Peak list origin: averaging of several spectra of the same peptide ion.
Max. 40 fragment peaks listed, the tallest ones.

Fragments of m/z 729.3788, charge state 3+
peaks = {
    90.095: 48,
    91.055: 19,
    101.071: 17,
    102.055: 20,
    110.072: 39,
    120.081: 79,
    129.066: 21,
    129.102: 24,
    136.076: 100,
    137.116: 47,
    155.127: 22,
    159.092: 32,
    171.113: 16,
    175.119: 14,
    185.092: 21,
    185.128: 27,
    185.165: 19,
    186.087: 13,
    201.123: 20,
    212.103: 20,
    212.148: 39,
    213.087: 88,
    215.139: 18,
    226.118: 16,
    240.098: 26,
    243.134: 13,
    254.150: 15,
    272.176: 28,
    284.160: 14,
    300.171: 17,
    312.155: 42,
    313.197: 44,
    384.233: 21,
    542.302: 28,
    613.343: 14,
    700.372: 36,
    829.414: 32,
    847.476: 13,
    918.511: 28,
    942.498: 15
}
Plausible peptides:
1. WLAQGTIYPDVIESAASATGK(+8) | high
PTMs: a heavy SILAC label on K21
Calculated monoisotopic mass: 2185.1146 Da
Intensity explained: 48%
Backbone bonds with an ion: 10 of 20
From protein: GMP synthase [glutamine-hydrolyzing] (guaA, P04079)
Location: 331-351
Assignments:
imm(Y) 136.076
y1-H2O 137.116
y3 313.197
int PDV 312.155
y2 212.148
y8 700.372
imm(W) 159.092
y9 829.414
a2 272.176
y6 542.302
y1 155.127
y4 384.233
imm(E) 102.055
b2 300.171
imm(Q) 101.071
y10 942.498
y7 613.343

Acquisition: Derived from Escherichia coli. Fragmentation by HCD.